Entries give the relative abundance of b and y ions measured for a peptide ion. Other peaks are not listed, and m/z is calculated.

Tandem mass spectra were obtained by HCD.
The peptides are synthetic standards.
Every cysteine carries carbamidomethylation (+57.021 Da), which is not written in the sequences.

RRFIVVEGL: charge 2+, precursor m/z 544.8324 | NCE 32
Peak: 132.102, Intensity: 31 "y1+"
Peak: 189.123, Intensity: 24 "y2+"
Peak: 318.166, Intensity: 5 "y3+"
Peak: 336.719, Intensity: 20 "b5++"
Peak: 386.253, Intensity: 29 "b6++"
Peak: 450.774, Intensity: 100 "b7++"
Peak: 479.285, Intensity: 31 "b8++"
Peak: 672.430, Intensity: 7 "b5+"
Peak: 771.499, Intensity: 8 "b6+"

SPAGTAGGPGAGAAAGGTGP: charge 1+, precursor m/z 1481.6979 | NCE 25
Peak: 485.235, Intensity: 4 "b6+"
Peak: 530.257, Intensity: 5 "y7+"
Peak: 599.278, Intensity: 8 "b8+"
Peak: 658.315, Intensity: 15 "y9+"
Peak: 696.331, Intensity: 4 "b9+"
Peak: 729.353, Intensity: 5 "y10+"
Peak: 753.353, Intensity: 8 "b10+"
Peak: 824.390, Intensity: 44 "b11+"
Peak: 881.411, Intensity: 18 "b12+"
Peak: 883.427, Intensity: 100 "y12+"
Peak: 940.448, Intensity: 47 "y13+"
Peak: 952.448, Intensity: 41 "b13+"
Peak: 997.470, Intensity: 74 "y14+"
Peak: 1023.485, Intensity: 54 "b14+"
Peak: 1068.507, Intensity: 22 "y15+"
Peak: 1094.522, Intensity: 64 "b15+"
Peak: 1151.544, Intensity: 27 "b16+"
Peak: 1169.555, Intensity: 8 "y16+"
Peak: 1208.565, Intensity: 25 "b17+"
Peak: 1226.576, Intensity: 23 "y17+"
Peak: 1297.613, Intensity: 16 "y18+"
Peak: 1309.613, Intensity: 45 "b18+"
Peak: 1366.635, Intensity: 37 "b19+"
Peak: 1394.666, Intensity: 5 "y19+"

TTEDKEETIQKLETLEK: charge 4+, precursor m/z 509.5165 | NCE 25
Peak: 147.113, Intensity: 13 "y1+"
Peak: 203.103, Intensity: 30 "b2+"
Peak: 276.155, Intensity: 2 "y2+"
Peak: 366.711, Intensity: 2 "y6++"
Peak: 417.180, Intensity: 2 "b7++"
Peak: 430.758, Intensity: 2 "y7++"
Peak: 467.704, Intensity: 2 "b8++"
Peak: 490.287, Intensity: 4 "y4+"
Peak: 494.787, Intensity: 5 "y8++"
Peak: 530.298, Intensity: 4 "y13+++"
Peak: 551.329, Intensity: 10 "y9++"
Peak: 568.640, Intensity: 18 "y14+++"
Peak: 601.853, Intensity: 14 "y10++"
Peak: 611.654, Intensity: 100 "y15+++"
Peak: 619.330, Intensity: 7 "y5+"
Peak: 645.337, Intensity: 78 "y16+++"
Peak: 666.374, Intensity: 6 "y11++"
Peak: 730.896, Intensity: 5 "y12++"
Peak: 732.414, Intensity: 7 "y6+"
Peak: 794.943, Intensity: 3 "y13++"
Peak: 833.352, Intensity: 2 "b7+"
Peak: 852.457, Intensity: 2 "y14++"
Peak: 860.509, Intensity: 4 "y7+"
Peak: 880.452, Intensity: 1 "b15++"
Peak: 934.400, Intensity: 2 "b8+"
Peak: 988.567, Intensity: 2 "y8+"
Peak: 1047.484, Intensity: 1 "b9+"

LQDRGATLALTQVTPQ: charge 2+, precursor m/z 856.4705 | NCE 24
Peak: 147.076, Intensity: 4 "y1+"
Peak: 242.150, Intensity: 1 "b2+"
Peak: 244.129, Intensity: 100 "y2+"
Peak: 345.177, Intensity: 22 "y3+"
Peak: 357.177, Intensity: 1 "b3+"
Peak: 444.245, Intensity: 2 "y4+"
Peak: 463.756, Intensity: 1 "b9++"
Peak: 520.298, Intensity: 2 "b10++"
Peak: 570.822, Intensity: 3 "b11++"
Peak: 572.304, Intensity: 2 "y5+"
Peak: 634.852, Intensity: 8 "b12++"
Peak: 641.337, Intensity: 1 "b6+"
Peak: 673.352, Intensity: 2 "y6+"
Peak: 684.386, Intensity: 9 "b13++"
Peak: 734.910, Intensity: 20 "b14++"
Peak: 742.384, Intensity: 1 "b7+"
Peak: 783.436, Intensity: 1 "b15++"
Peak: 786.436, Intensity: 1 "y7+"
Peak: 855.468, Intensity: 5 "b8+"
Peak: 857.473, Intensity: 1 "y8+"
Peak: 926.505, Intensity: 6 "b9+"
Peak: 970.557, Intensity: 1 "y9+"
Peak: 1039.589, Intensity: 9 "b10+"
Peak: 1140.637, Intensity: 5 "b11+"
Peak: 1268.696, Intensity: 5 "b12+"
Peak: 1367.764, Intensity: 16 "b13+"
Peak: 1468.812, Intensity: 50 "b14+"

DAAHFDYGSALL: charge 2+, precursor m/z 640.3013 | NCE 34
Peak: 132.102, Intensity: 56 "y1+"
Peak: 187.071, Intensity: 11 "b2+"
Peak: 245.186, Intensity: 93 "y2+"
Peak: 258.108, Intensity: 2 "b3+"
Peak: 316.223, Intensity: 2 "y3+"
Peak: 329.135, Intensity: 2 "b6++"
Peak: 395.167, Intensity: 100 "b4+"
Peak: 410.667, Intensity: 6 "b7++"
Peak: 439.177, Intensity: 8 "b8++"
Peak: 482.693, Intensity: 13 "b9++"
Peak: 518.212, Intensity: 2 "b10++"
Peak: 542.236, Intensity: 73 "b5+"
Peak: 657.263, Intensity: 98 "b6+"
Peak: 820.326, Intensity: 67 "b7+"
Peak: 877.348, Intensity: 64 "b8+"
Peak: 964.380, Intensity: 87 "b9+"
Peak: 1035.417, Intensity: 95 "b10+"
Peak: 1148.501, Intensity: 11 "b11+"

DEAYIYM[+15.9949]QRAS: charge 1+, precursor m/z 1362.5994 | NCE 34
Peak: 245.077, Intensity: 23 "b2+"
Peak: 316.114, Intensity: 77 "b3+"
Peak: 333.188, Intensity: 16 "y3+"
Peak: 461.247, Intensity: 46 "y4+"
Peak: 479.177, Intensity: 100 "b4+"
Peak: 592.261, Intensity: 47 "b5+"
Peak: 755.325, Intensity: 20 "b6+"
Peak: 1118.530, Intensity: 19 "y9+"
Peak: 1186.520, Intensity: 14 "b9+"
Peak: 1247.573, Intensity: 33 "y10+"
Peak: 1257.557, Intensity: 9 "b10+"

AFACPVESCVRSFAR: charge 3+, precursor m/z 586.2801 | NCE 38
Peak: 175.119, Intensity: 15 "y1+"
Peak: 219.113, Intensity: 36 "b2+"
Peak: 246.156, Intensity: 1 "y2+"
Peak: 290.150, Intensity: 10 "b3+"
Peak: 318.682, Intensity: 1 "y5++"
Peak: 368.217, Intensity: 1 "y6++"
Peak: 393.224, Intensity: 1 "y3+"
Peak: 448.232, Intensity: 2 "y7++"
Peak: 450.181, Intensity: 1 "b4+"
Peak: 480.257, Intensity: 5 "y4+"
Peak: 491.748, Intensity: 18 "y8++"
Peak: 556.269, Intensity: 13 "y9++"
Peak: 605.803, Intensity: 15 "y10++"
Peak: 636.358, Intensity: 1 "y5+"
Peak: 654.330, Intensity: 100 "y11++"
Peak: 734.345, Intensity: 18 "y12++"
Peak: 769.864, Intensity: 27 "y13++"
Peak: 843.398, Intensity: 1 "y14++"
Peak: 895.457, Intensity: 1 "y7+"
Peak: 982.489, Intensity: 1 "y8+"
Peak: 1111.531, Intensity: 1 "y9+"
Peak: 1307.652, Intensity: 1 "y11+"
Peak: 1364.609, Intensity: 1 "b12+"

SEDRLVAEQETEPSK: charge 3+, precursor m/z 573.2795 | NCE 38
Peak: 147.113, Intensity: 100 "y1+"
Peak: 217.082, Intensity: 28 "b2+"
Peak: 234.145, Intensity: 32 "y2+"
Peak: 331.198, Intensity: 92 "y3+"
Peak: 488.210, Intensity: 21 "b4+"
Peak: 561.288, Intensity: 19 "y5+"
Peak: 601.294, Intensity: 15 "b5+"
Peak: 690.330, Intensity: 25 "y6+"
Peak: 700.362, Intensity: 26 "b6+"
Peak: 771.400, Intensity: 36 "b7+"
Peak: 818.389, Intensity: 11 "y7+"
Peak: 900.442, Intensity: 24 "b8+"
Peak: 1018.469, Intensity: 11 "y9+"
Peak: 1028.501, Intensity: 10 "b9+"

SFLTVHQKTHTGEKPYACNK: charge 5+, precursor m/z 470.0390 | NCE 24
Peak: 147.113, Intensity: 25 "y1+"
Peak: 235.108, Intensity: 100 "b2+"
Peak: 261.156, Intensity: 12 "y2+"
Peak: 348.192, Intensity: 9 "b3+"
Peak: 348.194, Intensity: 9 "b9+++"
Peak: 376.673, Intensity: 43 "y6++"
Peak: 435.540, Intensity: 8 "y11+++"
Peak: 449.239, Intensity: 10 "b4+"
Peak: 469.222, Intensity: 11 "y12+++"
Peak: 492.223, Intensity: 16 "y4+"
Peak: 533.753, Intensity: 12 "y9++"
Peak: 554.607, Intensity: 20 "y14+++"
Peak: 584.277, Intensity: 26 "y10++"
Peak: 600.293, Intensity: 81 "y15+++"
Peak: 633.316, Intensity: 69 "y16+++"
Peak: 652.806, Intensity: 12 "y11++"
Peak: 655.287, Intensity: 8 "y5+"
Peak: 666.999, Intensity: 64 "y17+++"
Peak: 669.352, Intensity: 9 "b12++"
Peak: 704.693, Intensity: 9 "y18+++"
Peak: 752.340, Intensity: 15 "y6+"

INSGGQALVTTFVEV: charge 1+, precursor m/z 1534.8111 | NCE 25
Peak: 628.305, Intensity: 36 "b7+"
Peak: 741.389, Intensity: 29 "b8+"
Peak: 840.457, Intensity: 100 "b9+"
Peak: 941.505, Intensity: 28 "b10+"
Peak: 1189.621, Intensity: 29 "b12+"
Peak: 1288.690, Intensity: 42 "b13+"
Peak: 1417.732, Intensity: 29 "b14+"

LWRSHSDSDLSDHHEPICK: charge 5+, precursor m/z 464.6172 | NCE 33
Peak: 147.113, Intensity: 17 "y1+"
Peak: 259.144, Intensity: 10 "y4++"
Peak: 300.171, Intensity: 4 "b2+"
Peak: 307.143, Intensity: 69 "y2+"
Peak: 340.685, Intensity: 10 "b5++"
Peak: 374.838, Intensity: 1 "y9+++"
Peak: 384.201, Intensity: 11 "b6++"
Peak: 392.195, Intensity: 7 "y6++"
Peak: 420.228, Intensity: 10 "y3+"
Peak: 441.714, Intensity: 32 "b7++"
Peak: 456.272, Intensity: 6 "b3+"
Peak: 460.724, Intensity: 21 "y7++"
Peak: 485.230, Intensity: 23 "b8++"
Peak: 517.280, Intensity: 41 "y4+"
Peak: 542.744, Intensity: 100 "b9++"
Peak: 561.753, Intensity: 21 "y9++"
Peak: 599.286, Intensity: 5 "b10++"
Peak: 601.600, Intensity: 2 "b15+++"
Peak: 618.296, Intensity: 5 "y10++"
Peak: 646.323, Intensity: 7 "y5+"
Peak: 680.363, Intensity: 16 "b5+"
Peak: 700.315, Intensity: 7 "b12++"
Peak: 719.325, Intensity: 4 "y12++"
Peak: 767.395, Intensity: 1 "b6+"
Peak: 768.845, Intensity: 4 "b13++"
Peak: 783.382, Intensity: 16 "y6+"
Peak: 882.422, Intensity: 5 "b7+"
Peak: 1084.481, Intensity: 7 "b9+"
Peak: 1399.624, Intensity: 5 "b12+"